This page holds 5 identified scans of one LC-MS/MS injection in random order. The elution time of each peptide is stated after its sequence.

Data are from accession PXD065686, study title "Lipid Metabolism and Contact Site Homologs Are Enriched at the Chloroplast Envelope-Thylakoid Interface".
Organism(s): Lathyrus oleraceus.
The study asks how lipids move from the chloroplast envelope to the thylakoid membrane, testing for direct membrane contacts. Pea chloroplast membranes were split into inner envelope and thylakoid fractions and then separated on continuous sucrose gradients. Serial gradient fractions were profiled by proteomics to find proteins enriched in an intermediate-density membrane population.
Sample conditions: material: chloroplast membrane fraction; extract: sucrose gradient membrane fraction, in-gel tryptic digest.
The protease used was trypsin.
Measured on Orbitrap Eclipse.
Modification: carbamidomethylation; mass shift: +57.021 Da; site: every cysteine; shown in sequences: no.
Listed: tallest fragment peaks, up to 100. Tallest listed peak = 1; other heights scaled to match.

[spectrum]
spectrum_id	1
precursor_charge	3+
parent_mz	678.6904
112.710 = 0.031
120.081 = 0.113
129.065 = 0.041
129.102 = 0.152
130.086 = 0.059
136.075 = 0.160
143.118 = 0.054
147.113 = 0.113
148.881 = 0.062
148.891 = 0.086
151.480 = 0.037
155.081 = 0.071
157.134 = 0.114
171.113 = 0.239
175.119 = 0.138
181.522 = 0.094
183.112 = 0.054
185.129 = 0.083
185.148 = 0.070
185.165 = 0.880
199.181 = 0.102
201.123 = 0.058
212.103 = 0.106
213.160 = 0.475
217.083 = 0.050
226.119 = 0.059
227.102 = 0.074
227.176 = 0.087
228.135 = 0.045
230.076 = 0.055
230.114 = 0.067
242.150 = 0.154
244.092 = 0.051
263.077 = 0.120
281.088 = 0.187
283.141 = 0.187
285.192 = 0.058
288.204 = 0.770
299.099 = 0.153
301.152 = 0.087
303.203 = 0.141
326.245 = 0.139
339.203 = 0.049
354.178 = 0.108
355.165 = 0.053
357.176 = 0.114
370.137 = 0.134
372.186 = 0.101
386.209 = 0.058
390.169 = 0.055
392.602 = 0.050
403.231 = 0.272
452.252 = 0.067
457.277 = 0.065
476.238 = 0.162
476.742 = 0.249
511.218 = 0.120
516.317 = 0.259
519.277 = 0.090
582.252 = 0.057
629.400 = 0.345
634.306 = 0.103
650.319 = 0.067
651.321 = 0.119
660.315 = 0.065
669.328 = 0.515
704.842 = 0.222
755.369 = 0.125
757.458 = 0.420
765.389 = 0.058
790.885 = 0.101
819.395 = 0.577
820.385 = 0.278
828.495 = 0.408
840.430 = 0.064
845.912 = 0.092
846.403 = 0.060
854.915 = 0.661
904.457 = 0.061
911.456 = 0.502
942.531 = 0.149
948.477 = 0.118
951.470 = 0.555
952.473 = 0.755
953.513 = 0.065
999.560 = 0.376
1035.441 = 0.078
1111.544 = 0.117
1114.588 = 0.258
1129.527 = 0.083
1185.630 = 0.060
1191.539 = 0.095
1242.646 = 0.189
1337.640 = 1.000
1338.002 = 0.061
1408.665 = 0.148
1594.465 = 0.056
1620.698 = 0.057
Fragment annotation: 129.10 is y1-H2O | 130.09 is y1-NH3 | 136.08 is Imm-Y | 147.11 is y1 | 185.17 is a2 | 212.10 is internal GAT-H2O | 213.16 is b2 | 230.11 is internal GAT | 285.19 is y3-H2O | 301.15 is internal AGAT | 303.20 is y3 | 326.25 is b3 | 390.17 is internal PEY | 519.28 is y5 | 634.31 is y6 | 660.32 is y11-H2O++ | 669.33 is y11++ | 704.84 is y12++ | 755.37 is y13++ | 790.89 is y14++ | 819.40 is y15++ | 820.39 is y7 | 845.91 is y16-H2O++ | 846.40 is y16-NH3++ | 854.92 is y16++ | 911.46 is y17++ | 948.48 is y8 | 1111.54 is y9 | 1337.64 is y11 | 1408.67 is y12
Match: VIIAGATAPEYKWDTDGVK
Assignment confidence: 99%
Alternative assignments: none
Likely co-fragmented peptide: LGADGNAQLLDIR (2+, m/z 678.37): 171.11 is b2 | 175.12 is y1 | 242.15 is b3 | 288.20 is y2 | 357.18 is b4 | 403.23 is y3 | 516.32 is y4 | 629.40 is y5 | 757.46 is y6 | 828.50 is y7 | 953.51 is b10 | 999.56 is y9 | 1114.59 is y10 | 1185.63 is y11 | 1242.65 is y12
RT: 68.8 min

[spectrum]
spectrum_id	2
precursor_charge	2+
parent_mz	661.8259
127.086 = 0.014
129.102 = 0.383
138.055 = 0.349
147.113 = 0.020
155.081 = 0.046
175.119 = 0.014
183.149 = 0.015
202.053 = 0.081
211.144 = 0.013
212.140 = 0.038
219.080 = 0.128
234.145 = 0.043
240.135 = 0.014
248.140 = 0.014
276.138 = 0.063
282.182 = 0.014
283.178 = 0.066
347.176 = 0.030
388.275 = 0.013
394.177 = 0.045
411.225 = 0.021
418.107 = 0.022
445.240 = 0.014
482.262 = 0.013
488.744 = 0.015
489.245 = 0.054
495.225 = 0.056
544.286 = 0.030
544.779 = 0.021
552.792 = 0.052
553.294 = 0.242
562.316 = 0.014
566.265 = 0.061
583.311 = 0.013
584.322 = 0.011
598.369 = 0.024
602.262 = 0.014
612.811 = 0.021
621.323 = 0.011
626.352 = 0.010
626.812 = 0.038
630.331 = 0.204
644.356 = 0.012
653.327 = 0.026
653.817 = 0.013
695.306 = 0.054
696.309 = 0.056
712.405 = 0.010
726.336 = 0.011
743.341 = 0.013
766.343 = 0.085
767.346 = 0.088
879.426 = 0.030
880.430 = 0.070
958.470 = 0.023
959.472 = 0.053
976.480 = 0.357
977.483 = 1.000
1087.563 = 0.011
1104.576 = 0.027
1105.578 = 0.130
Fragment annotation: 129.10 is y1-H2O | 147.11 is y1 | 155.08 is b2-CH4SO | 219.08 is b2 | 234.15 is y2 | 282.18 is internal PLA | 283.18 is b3-CH4SO | 347.18 is b3 | 394.18 is y3 | 411.23 is internal PLAE | 482.26 is internal PLAEA | 488.74 is y9++ | 495.23 is y4 | 552.79 is y10++ | 566.27 is y5 | 583.31 is internal PLAEAT | 695.31 is y6 | 766.34 is y7 | 879.43 is y8 | 958.47 is y9-H2O | 976.48 is y9 | 1104.58 is y10
Match: AM[+15.9949]KPLAEATCSK
Assignment confidence: 99%
Alternative assignments: none
RT: 13.9 min

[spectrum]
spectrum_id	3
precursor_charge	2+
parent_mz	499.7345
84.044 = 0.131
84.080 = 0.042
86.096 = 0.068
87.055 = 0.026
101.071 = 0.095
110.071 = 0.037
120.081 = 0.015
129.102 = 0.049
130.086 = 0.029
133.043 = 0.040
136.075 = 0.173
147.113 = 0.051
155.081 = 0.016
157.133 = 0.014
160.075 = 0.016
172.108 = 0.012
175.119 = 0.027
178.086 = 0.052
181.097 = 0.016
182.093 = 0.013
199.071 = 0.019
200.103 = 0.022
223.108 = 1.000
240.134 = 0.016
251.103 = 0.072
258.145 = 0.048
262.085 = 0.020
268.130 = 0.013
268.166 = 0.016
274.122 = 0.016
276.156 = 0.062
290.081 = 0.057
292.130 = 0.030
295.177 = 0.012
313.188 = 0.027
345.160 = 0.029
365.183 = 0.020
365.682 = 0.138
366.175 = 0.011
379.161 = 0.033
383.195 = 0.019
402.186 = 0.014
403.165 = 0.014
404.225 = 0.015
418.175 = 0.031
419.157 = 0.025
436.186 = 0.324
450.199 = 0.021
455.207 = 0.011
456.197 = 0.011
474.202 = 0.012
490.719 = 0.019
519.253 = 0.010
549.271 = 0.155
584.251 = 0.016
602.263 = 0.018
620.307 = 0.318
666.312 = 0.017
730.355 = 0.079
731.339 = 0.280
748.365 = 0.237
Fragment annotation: 84.04 is Imm-E-H2O | 84.08 is Imm-K-NH3 | 86.10 is Imm-L/I | 101.07 is Imm-Q | 129.10 is y1-H2O | 130.09 is y1-NH3 | 133.04 is Imm-C(cam) | 136.08 is Imm-Y | 147.11 is y1 | 172.11 is internal QA-CO | 200.10 is internal QA | 223.11 is a2 | 251.10 is b2 | 258.15 is y2-H2O | 262.09 is internal CE-CO | 274.12 is internal IC | 276.16 is y2 | 290.08 is internal CE | 292.13 is internal YQ | 313.19 is internal QAI | 345.16 is internal AIC | 365.68 is y6-H2O++ | 366.18 is y6-NH3++ | 379.16 is b3 | 403.17 is internal ICE | 418.18 is y3-H2O | 419.16 is y3-NH3 | 436.19 is y3 | 450.20 is b4 | 474.20 is internal AICE | 549.27 is y4 | 620.31 is y5 | 730.36 is y6-H2O | 731.34 is y6-NH3 | 748.37 is y6
Match: SYQAICEK
Assignment confidence: 99%
Alternative assignments: none
RT: 16.5 min

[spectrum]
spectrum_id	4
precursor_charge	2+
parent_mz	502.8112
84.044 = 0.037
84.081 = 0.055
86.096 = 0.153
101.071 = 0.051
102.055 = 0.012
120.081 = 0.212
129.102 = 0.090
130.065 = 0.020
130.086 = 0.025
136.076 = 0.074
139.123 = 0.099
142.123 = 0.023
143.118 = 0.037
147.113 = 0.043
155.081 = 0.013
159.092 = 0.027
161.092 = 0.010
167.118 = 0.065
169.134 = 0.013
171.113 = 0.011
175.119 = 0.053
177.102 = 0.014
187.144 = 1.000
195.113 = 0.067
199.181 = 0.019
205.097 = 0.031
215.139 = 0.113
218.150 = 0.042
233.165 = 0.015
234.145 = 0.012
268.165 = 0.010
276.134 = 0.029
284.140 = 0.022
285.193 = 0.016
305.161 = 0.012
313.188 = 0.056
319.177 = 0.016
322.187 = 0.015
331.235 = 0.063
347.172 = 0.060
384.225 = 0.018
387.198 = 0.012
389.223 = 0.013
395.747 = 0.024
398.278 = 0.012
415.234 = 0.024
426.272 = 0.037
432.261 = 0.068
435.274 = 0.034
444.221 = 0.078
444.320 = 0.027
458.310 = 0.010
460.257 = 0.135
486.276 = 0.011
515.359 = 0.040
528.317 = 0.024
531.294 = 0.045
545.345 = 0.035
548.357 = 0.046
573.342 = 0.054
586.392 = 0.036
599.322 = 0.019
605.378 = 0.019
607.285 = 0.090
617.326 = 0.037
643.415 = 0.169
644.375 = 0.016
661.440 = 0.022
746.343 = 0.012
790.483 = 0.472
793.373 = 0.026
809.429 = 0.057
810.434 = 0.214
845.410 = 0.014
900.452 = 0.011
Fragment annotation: 84.08 is Imm-K-NH3 | 86.10 is Imm-L/I | 120.08 is Imm-F | 129.10 is y1-H2O | 130.09 is y1-NH3 | 147.11 is y1 | 177.10 is internal FG-CO | 187.14 is a2 | 205.10 is internal FG | 215.14 is b2 | 218.15 is y2 | 276.13 is internal FGA | 313.19 is internal GAAL | 331.24 is y3 | 347.17 is internal FGAA | 395.75 is y8++ | 444.32 is y4 | 515.36 is y5 | 586.39 is y6 | 643.42 is y7 | 790.48 is y8
Match: TIFGAALIAK
Assignment confidence: 99%
Alternative assignments: none
RT: 72.8 min

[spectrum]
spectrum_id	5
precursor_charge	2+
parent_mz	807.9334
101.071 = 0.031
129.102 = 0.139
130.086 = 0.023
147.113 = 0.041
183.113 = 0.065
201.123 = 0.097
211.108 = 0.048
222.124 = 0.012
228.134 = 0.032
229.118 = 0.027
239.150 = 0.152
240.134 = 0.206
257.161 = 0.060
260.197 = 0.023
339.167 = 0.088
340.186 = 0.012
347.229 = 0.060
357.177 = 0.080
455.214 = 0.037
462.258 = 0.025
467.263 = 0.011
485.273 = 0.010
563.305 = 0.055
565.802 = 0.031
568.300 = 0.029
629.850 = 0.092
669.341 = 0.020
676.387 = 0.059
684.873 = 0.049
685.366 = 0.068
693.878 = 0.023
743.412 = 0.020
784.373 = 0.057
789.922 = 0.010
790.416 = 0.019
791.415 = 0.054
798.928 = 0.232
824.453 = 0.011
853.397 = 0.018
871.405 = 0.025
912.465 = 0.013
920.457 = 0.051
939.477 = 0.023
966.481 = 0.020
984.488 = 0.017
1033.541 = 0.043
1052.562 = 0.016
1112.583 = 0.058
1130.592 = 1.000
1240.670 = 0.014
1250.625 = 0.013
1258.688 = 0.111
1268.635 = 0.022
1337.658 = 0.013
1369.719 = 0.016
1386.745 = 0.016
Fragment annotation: 101.07 is Imm-Q | 129.10 is y1-H2O | 130.09 is y1-NH3 | 147.11 is y1 | 201.12 is a2 | 211.11 is b2-H2O | 228.13 is internal VQ | 229.12 is b2 | 257.16 is internal QK | 260.20 is y2 | 339.17 is b3-H2O | 340.19 is internal PLE | 347.23 is y3 | 357.18 is b3 | 455.21 is internal PLED | 462.26 is y4 | 467.26 is b4-H2O | 485.27 is b4 | 563.31 is y5 | 565.80 is y10++ | 568.30 is b10-H2O++ | 629.85 is y11++ | 669.34 is internal PLEDIT | 676.39 is y6 | 684.87 is y12-H2O++ | 685.37 is y12-NH3++ | 693.88 is y12++ | 743.41 is y13++ | 791.42 is y7 | 798.93 is prec-H2O++ | 824.45 is b7 | 920.46 is y8 | 939.48 is b8 | 1033.54 is y9 | 1052.56 is b9 | 1112.58 is y10-H2O | 1130.59 is y10 | 1240.67 is y11-H2O | 1250.63 is b11-H2O | 1258.69 is y11 | 1268.64 is b11 | 1337.66 is b12-H2O | 1369.72 is y12-NH3 | 1386.75 is y12
Match: EVQKPLEDITDSLK
Assignment confidence: 99%
Alternative assignments: none
RT: 65.8 min